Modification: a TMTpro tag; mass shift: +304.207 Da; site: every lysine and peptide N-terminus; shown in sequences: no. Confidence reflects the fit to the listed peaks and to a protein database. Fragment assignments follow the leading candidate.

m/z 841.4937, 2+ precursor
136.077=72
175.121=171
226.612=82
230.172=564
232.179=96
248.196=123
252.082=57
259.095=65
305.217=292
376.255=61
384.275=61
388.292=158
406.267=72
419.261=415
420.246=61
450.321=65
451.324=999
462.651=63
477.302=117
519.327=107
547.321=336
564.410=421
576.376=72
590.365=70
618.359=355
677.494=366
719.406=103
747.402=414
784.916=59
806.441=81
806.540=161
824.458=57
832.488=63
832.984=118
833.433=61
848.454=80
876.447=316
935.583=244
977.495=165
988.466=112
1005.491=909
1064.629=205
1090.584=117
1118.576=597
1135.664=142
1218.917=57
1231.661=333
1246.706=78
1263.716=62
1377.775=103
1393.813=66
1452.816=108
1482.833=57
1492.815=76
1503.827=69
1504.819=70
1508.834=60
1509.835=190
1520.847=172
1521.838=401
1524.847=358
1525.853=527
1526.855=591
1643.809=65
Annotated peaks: 451.324: y1 +K, 564.410: y2 +I, 677.494: y3 +L, 806.540: y4 +E, 935.583: y5 +E, 1064.629: y6 +E, 1135.664: y7 +A, 1263.716: y8 +Q, 419.261: b1 +N, 547.321: b2 +Q, 618.359: b3 +A, 747.402: b4 +E, 876.447: b5 +E, 1005.491: b6 +E, 1118.576: b7 +L, 1231.661: b8 +I, 1246.706: y8-NH3, 988.466: b6-NH3, 519.327: a2, 590.365: a3, 719.406: a4, 848.454: a5, 977.495: a6, 1090.584: a7, 832.488: precursor-H2O++, 832.984: precursor-NH3++, 259.095: internal EE, 305.217: tag ion
Peptide matches:
1) NQAEEELIK, 0.99
Modified residues: only the fixed ones; Chemical formula: C61[13C]14H126N14[15N]4O24; Monoisotopic mass: 1680.9543 Da; Precursor error: +11.0 ppm; Explained intensity: 60%; Cleavages seen: 8 of 8; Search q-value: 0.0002

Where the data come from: Sample organism: Mus musculus. Recorded for this sample: run type: fraction series; material: neocortex; fraction: basic pH fraction 42. Protease used: trypsin. Peptides were fragmented with HCD and the spectra were recorded on Orbitrap Exploris 480.